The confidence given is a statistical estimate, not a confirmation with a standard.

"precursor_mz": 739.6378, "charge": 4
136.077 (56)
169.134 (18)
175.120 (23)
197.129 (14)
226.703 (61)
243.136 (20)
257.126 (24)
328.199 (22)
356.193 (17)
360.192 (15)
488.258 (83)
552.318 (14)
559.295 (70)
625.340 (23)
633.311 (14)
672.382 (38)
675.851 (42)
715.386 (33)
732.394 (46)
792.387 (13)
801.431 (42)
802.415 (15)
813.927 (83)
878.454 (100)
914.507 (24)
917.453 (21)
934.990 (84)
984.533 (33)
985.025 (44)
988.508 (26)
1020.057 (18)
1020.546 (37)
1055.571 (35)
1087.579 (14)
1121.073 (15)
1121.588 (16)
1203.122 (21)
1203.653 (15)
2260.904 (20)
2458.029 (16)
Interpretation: VGAGAPVYMAAVLEYLTAEILELAGNAAR, carrying a sodium ion in place of a proton (+21.982 Da) at an undetermined site
Reliability: 0.90
Other candidates: none in contention
Measured neutral mass: 2954.522 Da
Annotated peaks:
136.077	imm Y
169.134	internal-PV-CO
175.120	y1
197.129	internal-PV
243.136	internal-LE
257.126	internal-NAA
328.199	a5
356.193	b5
360.192	internal-PVY
488.258	y5
552.318	b7
559.295	y6
625.340	y12++
633.311	internal-PVYMAA
672.382	y7
675.851	y13++
715.386	b8
732.394	y14++
801.431	y8
813.927	y15++
878.454	y16++
914.507	y9
917.453	b10
934.990	y17++
984.533	y18++
988.508	b11
1020.057	y19++
1055.571	y20++
1087.579	b12
1121.073	y21++

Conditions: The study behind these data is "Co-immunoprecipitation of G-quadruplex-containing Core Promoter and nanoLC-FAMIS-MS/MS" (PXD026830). Derived from Homo sapiens. The study asks how G-quadruplex structures in core promoter DNA influence transcription by identifying nuclear proteins that bind a biotin-labeled G4-forming core promoter DNA. Pull-downs with HEK293T nuclear extract were done with or without the G4-stabilizing ligand TMPyP4 (20 µM). Protease used: trypsin. Spectra were recorded on Orbitrap Exploris 480 using HCD fragmentation.